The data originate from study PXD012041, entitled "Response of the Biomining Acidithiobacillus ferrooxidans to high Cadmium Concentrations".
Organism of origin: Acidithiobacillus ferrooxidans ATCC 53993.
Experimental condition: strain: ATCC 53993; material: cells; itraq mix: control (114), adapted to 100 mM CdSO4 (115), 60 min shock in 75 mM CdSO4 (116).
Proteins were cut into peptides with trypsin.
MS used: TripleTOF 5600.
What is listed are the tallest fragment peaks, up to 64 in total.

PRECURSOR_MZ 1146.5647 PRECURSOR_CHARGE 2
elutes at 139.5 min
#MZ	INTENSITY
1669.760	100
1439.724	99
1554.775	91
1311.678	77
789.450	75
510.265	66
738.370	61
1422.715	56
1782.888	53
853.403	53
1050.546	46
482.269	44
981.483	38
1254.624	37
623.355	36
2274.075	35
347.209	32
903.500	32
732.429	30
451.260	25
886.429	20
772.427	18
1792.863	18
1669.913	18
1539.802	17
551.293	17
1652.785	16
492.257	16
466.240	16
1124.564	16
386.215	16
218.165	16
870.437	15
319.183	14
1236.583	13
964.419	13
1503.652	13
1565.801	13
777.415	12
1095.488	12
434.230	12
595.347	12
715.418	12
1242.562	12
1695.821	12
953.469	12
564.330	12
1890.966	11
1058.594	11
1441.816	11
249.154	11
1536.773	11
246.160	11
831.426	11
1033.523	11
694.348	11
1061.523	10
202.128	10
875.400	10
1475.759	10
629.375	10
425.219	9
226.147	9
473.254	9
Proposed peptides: {"(itraq4)-TTYLDDQGGFFNGPAIYLR": "high"}
Modified residues: an iTRAQ 4-plex tag on the N-terminus
Elemental formula: C103[13C]3H154N25[15N]O31
Bond coverage: 13 of 18
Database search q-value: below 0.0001
From protein: M61 family peptidase (DN052_15120, A0A2W1JZU6)
Protein positions: 100-118
Fragment annotation: 1669.760 [y15] | 1439.724 [y13] | 1554.775 [y14] | 1311.678 [y12] | 789.450 [y7] | 510.265 [b3] | 738.370 [b5] | 1422.715 [y13-NH3] | 1782.888 [y16] | 853.403 [b6] | 482.269 [a3] | 981.483 [b7] | 623.355 [b4] | 347.209 [b2] | 903.500 [y8] | 732.429 [y6] | 451.260 [y3] | 772.427 [y7-NH3] | 1652.785 [y15-NH3] | 492.257 [b3-H2O] | 218.165 [a1] | 964.419 [b7-NH3] | 1503.652 [b12] | 1095.488 [b9] | 434.230 [y3-NH3] | 715.418 [y6-NH3] | 1242.562 [b10] | 953.469 [a7] | 1536.773 [y14-H2O] | 246.160 [b1] | 1033.523 [y9-NH3]